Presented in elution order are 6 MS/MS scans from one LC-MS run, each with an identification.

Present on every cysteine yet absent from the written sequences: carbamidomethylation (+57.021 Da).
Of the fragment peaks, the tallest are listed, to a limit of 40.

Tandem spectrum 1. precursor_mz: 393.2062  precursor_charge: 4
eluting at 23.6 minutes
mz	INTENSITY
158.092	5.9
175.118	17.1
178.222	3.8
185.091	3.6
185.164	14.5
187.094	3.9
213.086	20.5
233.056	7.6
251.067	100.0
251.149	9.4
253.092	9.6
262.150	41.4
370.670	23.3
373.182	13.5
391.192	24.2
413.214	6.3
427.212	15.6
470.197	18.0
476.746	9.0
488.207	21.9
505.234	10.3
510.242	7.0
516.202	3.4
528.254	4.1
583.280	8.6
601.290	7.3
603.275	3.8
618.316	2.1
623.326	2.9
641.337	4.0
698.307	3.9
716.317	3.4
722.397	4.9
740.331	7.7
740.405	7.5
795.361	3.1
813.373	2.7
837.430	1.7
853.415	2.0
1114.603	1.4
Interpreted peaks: y2 262.15, y3 391.19, y4-NH3 488.21, int PD 213.09, y1 175.12, a2 185.16, y3-H2O 373.18, y4 505.23, int HD 253.09, int LH 251.15, b8++ 476.75, b6 740.41, y5-NH3 601.29, y1-NH3 158.09, b6-H2O 722.40, int HDKF 528.25, y3-H2O++ 187.09, int PD-CO 185.09, y6-NH3 716.32, y7-NH3 813.37, y5 618.32
Assignment: VLHDKFPDLNESR 99%
Bond coverage: 6 of 12
Source protein: Elongation factor Tu (tuf, A0QS98)
Protein positions: 35-47
Organism: Mycolicibacterium smegmatis

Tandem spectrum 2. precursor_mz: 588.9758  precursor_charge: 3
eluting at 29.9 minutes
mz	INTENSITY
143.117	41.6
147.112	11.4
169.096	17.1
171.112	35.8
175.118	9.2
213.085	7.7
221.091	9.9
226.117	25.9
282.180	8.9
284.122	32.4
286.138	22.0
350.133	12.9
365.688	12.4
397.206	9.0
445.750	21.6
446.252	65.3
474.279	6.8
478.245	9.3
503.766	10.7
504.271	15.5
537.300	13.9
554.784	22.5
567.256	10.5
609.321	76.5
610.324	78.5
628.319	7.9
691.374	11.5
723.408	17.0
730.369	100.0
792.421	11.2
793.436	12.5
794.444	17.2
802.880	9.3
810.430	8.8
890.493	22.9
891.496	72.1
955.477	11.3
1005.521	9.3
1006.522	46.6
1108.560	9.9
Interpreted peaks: y6 730.37, y4 504.27, b6 537.30, y6++ 365.69, b8-H2O 691.37, y8 955.48, b9-H2O 792.42, y8++ 478.25, y1 175.12, int PAI 282.18, b9 810.43
Assignment: SPAPAIATTPQPETEVR 90%
Bond coverage: 5 of 16
Source protein: Cytosine/purine/uracil/thiamine/allantoin permease family protein (MSMEG_1683, A0QT21)
Protein positions: 455-471
Organism: Mycolicibacterium smegmatis

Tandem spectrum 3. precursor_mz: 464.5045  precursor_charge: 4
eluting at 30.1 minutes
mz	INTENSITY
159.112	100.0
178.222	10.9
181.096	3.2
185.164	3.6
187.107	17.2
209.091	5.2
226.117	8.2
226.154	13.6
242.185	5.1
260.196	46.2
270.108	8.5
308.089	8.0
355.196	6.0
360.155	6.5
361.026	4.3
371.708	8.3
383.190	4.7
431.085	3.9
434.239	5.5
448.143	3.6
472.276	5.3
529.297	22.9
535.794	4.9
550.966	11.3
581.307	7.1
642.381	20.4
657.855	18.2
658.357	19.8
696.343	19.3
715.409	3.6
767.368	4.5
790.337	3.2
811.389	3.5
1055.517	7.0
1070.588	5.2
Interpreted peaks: a2 159.11, y2 260.20, y5 529.30, y6 642.38, y12++ isotope 658.36, y12++ 657.86, b2 187.11, int PK 226.15, int GPD 270.11, int PFD 360.16, int EPK 355.20, y4 472.28, y10 1070.59, y2-H2O 242.19, y10++ 535.79, int LGPD 383.19
Assignment: SVEPKPFDANKLGPDLK 90%
Bond coverage: 7 of 16
Source protein: 3-oxosteroid 1-dehydrogenase (ksdD, A0R4S9)
Protein positions: 135-151
Organism: Mycolicibacterium smegmatis

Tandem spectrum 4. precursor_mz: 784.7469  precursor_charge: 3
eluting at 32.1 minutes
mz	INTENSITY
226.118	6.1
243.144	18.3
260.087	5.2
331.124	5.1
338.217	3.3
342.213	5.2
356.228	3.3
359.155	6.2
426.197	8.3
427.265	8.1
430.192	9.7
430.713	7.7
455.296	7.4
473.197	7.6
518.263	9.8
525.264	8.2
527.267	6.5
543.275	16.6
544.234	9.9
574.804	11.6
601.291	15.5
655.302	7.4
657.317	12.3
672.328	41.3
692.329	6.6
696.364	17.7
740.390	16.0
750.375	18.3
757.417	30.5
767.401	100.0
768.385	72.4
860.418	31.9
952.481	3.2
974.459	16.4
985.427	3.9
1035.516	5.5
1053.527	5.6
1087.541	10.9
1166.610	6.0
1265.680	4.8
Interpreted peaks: y10 860.42, y11 974.46, b12-H2O++ 574.80, y12 1087.54, b11-H2O++ 518.26, y10++ 430.71, y8 692.33, b11++ 527.27, b12 1166.61, b11 1053.53, b11-H2O 1035.52, int EGSG 331.12, b13 1265.68, b10 952.48
Assignment: TAPRPEGSGVTLVINPASGSGTGAR 90%
Bond coverage: 7 of 24
Source protein: Phosphoesterase PA-phosphatase related protein (MSMEI_0618, I7G3N2)
Protein positions: 196-220
Organism: Mycolicibacterium smegmatis

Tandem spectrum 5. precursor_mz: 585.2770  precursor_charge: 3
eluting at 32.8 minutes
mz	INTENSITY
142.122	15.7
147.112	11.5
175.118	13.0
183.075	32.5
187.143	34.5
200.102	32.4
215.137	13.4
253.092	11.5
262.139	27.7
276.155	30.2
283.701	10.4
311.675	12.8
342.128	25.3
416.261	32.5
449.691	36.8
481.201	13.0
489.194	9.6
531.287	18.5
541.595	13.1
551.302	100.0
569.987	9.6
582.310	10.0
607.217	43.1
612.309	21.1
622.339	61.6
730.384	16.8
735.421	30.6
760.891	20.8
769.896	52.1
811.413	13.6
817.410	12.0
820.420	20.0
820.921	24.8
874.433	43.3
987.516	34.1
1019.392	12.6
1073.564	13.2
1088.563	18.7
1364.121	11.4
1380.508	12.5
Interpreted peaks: y5 551.30, y6 622.34, b2-NH3 183.08, b2 200.10, y7 735.42, y5++ 276.16, int EDP 342.13, y11++ 612.31, y1 175.12, y6++ 311.68, b9 1019.39, int PEDF 489.19
Assignment: AQSEDPEDFIAPAAHR 90%
Bond coverage: 6 of 15
Source protein: UPF0301 protein MSMEG_6921/MSMEI_6732 (MSMEG_6921, A0R7H8)
Protein positions: 2-17
Organism: Mycolicibacterium smegmatis

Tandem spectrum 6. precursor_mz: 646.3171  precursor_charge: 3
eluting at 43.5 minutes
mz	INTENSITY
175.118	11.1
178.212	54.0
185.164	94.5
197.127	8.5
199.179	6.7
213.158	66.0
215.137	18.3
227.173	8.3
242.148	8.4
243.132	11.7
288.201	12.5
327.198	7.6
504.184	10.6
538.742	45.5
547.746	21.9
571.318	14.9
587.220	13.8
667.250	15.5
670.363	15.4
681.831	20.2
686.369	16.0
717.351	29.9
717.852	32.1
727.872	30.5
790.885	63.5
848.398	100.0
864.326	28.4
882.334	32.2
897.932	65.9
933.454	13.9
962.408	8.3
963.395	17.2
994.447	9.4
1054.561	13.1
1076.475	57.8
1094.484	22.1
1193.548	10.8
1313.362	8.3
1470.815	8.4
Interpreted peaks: y14++ 848.40, y15++ 897.93, y13++ 790.89, y12++ isotope 717.85, y12++ 717.35, y11++ 681.83, y5 571.32, y16++ 933.45, y2 288.20, y1 175.12, b3 242.15
Assignment: AAVDFALERDDYGPELR 99%
Bond coverage: 9 of 16
Source protein: UTP--glucose-1-phosphate uridylyltransferase (galU, I7G7R7)
Protein positions: 279-295
Organism: Mycolicibacterium smegmatis

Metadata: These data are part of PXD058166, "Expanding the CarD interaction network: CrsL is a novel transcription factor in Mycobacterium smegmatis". Organism(s): Mycolicibacterium smegmatis. Anti-FLAG M2 resin immunoprecipitation from lysates, elution with 3x FLAG peptide, tryptic digestion; nanoLC on Acclaim PepMap100 50 cm column coupled to Orbitrap Fusion Lumos, label-free. Experimental condition: material: cells; genotype: CarD-FLAG; treatment: anhydrotetracycline induction; dose: 1 ng/mL anhydrotetracycline; time: stationary phase (24 h); medium: Middlebrook 7H9 with 0.2% glycerol and 0.05% Tween 80; extract: anti-FLAG immunoprecipitation eluate. Proteolytic enzyme: trypsin. Mass spectrometer Orbitrap Fusion Lumos, fragmentation HCD.